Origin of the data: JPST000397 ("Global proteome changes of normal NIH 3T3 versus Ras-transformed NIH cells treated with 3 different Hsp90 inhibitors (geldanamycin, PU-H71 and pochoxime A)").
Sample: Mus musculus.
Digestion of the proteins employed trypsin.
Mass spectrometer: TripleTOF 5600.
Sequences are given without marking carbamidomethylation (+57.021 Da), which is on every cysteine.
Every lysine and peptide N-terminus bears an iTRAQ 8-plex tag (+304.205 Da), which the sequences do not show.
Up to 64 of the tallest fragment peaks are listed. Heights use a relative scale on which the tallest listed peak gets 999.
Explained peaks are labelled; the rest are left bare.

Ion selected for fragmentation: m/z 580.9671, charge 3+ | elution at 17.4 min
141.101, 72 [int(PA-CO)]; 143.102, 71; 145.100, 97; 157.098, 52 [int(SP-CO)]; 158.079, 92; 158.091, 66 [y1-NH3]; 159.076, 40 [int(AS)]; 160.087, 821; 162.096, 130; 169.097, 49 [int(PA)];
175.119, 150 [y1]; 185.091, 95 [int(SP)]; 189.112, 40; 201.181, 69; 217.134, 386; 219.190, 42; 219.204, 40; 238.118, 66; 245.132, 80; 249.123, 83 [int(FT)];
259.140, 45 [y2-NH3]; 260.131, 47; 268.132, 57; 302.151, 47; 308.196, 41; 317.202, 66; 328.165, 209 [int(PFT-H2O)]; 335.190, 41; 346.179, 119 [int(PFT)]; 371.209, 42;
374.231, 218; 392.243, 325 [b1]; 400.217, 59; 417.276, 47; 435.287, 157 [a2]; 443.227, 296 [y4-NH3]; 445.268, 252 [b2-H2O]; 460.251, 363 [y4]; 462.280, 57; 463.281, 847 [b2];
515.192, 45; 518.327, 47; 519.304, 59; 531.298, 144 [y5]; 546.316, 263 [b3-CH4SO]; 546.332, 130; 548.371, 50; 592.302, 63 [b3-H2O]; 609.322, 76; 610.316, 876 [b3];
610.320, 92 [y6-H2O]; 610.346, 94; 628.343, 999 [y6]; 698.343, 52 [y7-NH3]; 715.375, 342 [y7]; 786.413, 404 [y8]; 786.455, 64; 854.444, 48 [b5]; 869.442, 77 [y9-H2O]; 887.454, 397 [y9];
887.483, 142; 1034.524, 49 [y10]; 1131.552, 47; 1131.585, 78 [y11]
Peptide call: SAM[Oxidation]PFTASPAPSTR, 99%
Modified residues: oxidation on M3
Elemental formula: C68[13C]7H121N20[15N]O24S
Precursor error: -1.4 ppm
Bond coverage: 11 of 13
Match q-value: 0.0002
Organism: Mus musculus
Order taken from the database: P11-T13